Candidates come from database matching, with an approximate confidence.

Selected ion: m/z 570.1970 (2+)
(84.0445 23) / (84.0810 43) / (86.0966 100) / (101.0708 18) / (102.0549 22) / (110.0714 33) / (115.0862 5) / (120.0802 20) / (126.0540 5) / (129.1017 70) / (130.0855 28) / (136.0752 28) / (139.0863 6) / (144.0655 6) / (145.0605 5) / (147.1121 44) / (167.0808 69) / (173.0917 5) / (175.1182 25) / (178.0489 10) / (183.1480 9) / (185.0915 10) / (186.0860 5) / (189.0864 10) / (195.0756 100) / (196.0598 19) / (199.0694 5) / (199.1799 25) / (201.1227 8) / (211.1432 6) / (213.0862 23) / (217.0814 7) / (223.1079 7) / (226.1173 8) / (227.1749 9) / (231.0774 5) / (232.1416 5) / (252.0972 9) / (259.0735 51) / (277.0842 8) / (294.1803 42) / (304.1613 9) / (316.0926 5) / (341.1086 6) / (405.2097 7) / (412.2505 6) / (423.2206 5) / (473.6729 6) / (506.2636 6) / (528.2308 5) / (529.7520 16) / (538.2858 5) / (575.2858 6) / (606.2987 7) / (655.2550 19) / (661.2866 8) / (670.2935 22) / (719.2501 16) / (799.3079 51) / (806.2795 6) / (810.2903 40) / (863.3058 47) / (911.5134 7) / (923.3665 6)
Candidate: EM(ox)GSC(mmts)M(ox)EFK
Conf.: 99%
Modified residues: oxidation on M2, methylthio (MMTS) blocking on C5 and oxidation on M6
Precursor error: -0.8 ppm
Backbone bonds with an ion: 6 of 8
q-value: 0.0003
Protein's organism: Homo sapiens
Residues whose order the peaks leave open: E1-M2, C5-M6
Ions assigned:
(84.0445 23) imm E-H2O / (84.0810 43) imm K-NH3 / (86.0966 100) unknown / (101.0708 18) unknown / (102.0549 22) a1 / (110.0714 33) unknown / (115.0862 5) unknown / (120.0802 20) imm F / (126.0540 5) unknown / (129.1017 70) y1-H2O / (130.0855 28) y1-NH3 / (136.0752 28) unknown / (139.0863 6) unknown / (144.0655 6) unknown / (145.0605 5) unknown / (147.1121 44) y1 / (167.0808 69) unknown / (173.0917 5) unknown / (175.1182 25) unknown / (178.0489 10) unknown / (183.1480 9) unknown / (185.0915 10) unknown / (186.0860 5) unknown / (189.0864 10) unknown / (195.0756 100) unknown / (196.0598 19) unknown / (199.0694 5) unknown / (199.1799 25) unknown / (201.1227 8) unknown / (211.1432 6) unknown / (213.0862 23) b2-CH4SO / (217.0814 7) unknown / (223.1079 7) unknown / (226.1173 8) unknown / (227.1749 9) unknown / (231.0774 5) unknown / (232.1416 5) unknown / (252.0972 9) unknown / (259.0735 51) b2-H2O / (277.0842 8) b2 / (294.1803 42) y2 / (304.1613 9) unknown / (316.0926 5) b3-H2O / (341.1086 6) unknown / (405.2097 7) y3-H2O / (412.2505 6) unknown / (423.2206 5) y3 / (473.6729 6) unknown / (506.2636 6) unknown / (528.2308 5) unknown / (529.7520 16) unknown / (538.2858 5) unknown / (575.2858 6) unknown / (606.2987 7) unknown / (655.2550 19) y5-CH4SO / (661.2866 8) unknown / (670.2935 22) unknown / (719.2501 16) y5 / (799.3079 51) y7-CH4SO / (806.2795 6) y6 / (810.2903 40) unknown / (863.3058 47) y7 / (911.5134 7) unknown / (923.3665 6) unknown

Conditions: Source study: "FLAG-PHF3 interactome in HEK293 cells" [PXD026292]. Taxonomy: Homo sapiens. Conditions of this sample: strain: HEK293T; material: cells (anti-FLAG immunoprecipitate); treatment: empty vector control; time: 48 h after transfection; extract: glycine eluate, trypsin digest. The peptides come from proteins digested with trypsin. Spectra from Q Exactive, fragmentation method HCD.